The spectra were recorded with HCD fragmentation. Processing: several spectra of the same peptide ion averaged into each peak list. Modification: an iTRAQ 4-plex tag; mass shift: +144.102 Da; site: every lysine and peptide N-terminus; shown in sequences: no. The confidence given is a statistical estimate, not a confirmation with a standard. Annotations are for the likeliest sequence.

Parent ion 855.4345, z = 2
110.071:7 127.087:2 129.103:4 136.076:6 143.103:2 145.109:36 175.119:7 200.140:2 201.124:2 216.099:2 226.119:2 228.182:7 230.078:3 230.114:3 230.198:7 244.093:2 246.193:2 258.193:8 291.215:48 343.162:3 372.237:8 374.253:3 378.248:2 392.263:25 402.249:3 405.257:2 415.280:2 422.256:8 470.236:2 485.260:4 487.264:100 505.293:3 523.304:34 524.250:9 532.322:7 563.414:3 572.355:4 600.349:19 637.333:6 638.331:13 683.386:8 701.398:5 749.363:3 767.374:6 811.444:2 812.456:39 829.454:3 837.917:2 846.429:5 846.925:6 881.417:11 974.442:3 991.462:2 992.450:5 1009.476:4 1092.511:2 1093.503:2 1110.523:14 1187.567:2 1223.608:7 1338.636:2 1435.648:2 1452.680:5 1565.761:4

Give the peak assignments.
y1 = 291.215, y2 = 392.263, y3 = 523.304, y4 = 638.331, y5 = 767.374, y6 = 881.417, y7 = 1009.476, y8 = 1110.523, y9 = 1223.608, y10 = 1338.636, y11 = 1452.680, b1 = 258.193, b2 = 372.237, b3 = 487.264, b4 = 600.349, b5 = 701.398, b6 = 829.454, b9 = 1187.567, y2-H2O = 374.253, y3-H2O = 505.293, y5-H2O = 749.363, y7-H2O = 991.462, y7-NH3 = 992.450, y8-H2O = 1092.511, y8-NH3 = 1093.503, y11-NH3 = 1435.648, b3-NH3 = 470.236, b5-H2O = 683.386, b6-H2O = 811.444, a1 = 230.198, a4 = 572.355, parent-H2O++ = 846.429, parent-NH3++ = 846.925, internal NE-CO = 216.099, internal ND = 230.078, internal TQ = 230.114, internal NE = 244.093, internal NDI = 343.162, cleaved tag = 145.109

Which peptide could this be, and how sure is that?
INDITQNEDMTK
Conf.: 99%

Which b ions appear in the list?
b1, b2, b3, b4, b5, b6 and b9.

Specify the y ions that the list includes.
y1, y2, y3, y4, y5, y6, y7, y8, y9, y10 and y11.

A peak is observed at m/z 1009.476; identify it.
Ion y7 is the peak at m/z 1009.476: the last 7 residues (QNEDMTK), charge 1+.